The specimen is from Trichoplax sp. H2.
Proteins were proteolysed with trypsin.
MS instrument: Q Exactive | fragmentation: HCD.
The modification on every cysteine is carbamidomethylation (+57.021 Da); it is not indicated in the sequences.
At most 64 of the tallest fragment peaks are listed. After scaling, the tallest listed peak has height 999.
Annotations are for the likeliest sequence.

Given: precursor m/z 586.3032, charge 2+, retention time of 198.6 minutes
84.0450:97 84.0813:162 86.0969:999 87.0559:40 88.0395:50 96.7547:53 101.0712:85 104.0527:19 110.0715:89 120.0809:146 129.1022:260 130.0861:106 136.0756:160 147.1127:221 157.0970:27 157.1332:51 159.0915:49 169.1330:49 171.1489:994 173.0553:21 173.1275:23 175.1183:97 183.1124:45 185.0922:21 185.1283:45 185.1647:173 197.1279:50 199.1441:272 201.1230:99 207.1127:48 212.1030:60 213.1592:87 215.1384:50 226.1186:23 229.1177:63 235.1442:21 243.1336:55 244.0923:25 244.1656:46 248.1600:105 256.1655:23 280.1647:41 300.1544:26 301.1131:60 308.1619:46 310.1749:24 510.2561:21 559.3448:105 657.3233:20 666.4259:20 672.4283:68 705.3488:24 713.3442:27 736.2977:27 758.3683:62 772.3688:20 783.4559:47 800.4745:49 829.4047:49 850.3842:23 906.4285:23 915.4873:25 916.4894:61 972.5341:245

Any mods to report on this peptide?
No.

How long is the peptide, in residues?
Number of residues: 10.

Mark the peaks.
147.1127 y1, 248.1600 y2, 510.2561 y4, 657.3233 y5, 758.3683 y6, 829.4047 y7, 129.1022 y1-H2O, 130.0861 y1-NH3, 212.1030 b2-H2O, 906.4285 b8-H2O, 101.0712 a1, 84.0450 imm(Q-NH3), 84.0813 imm(K-NH3), 86.0969 imm(L/I), 88.0395 imm(D), 120.0809 imm(F)

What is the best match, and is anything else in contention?
QTLATFFDTK [99%]

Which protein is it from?
FYVE-type domain-containing protein (TRIADDRAFT_29458, B3S5Y0, Trichoplax adhaerens), residues 359 to 368.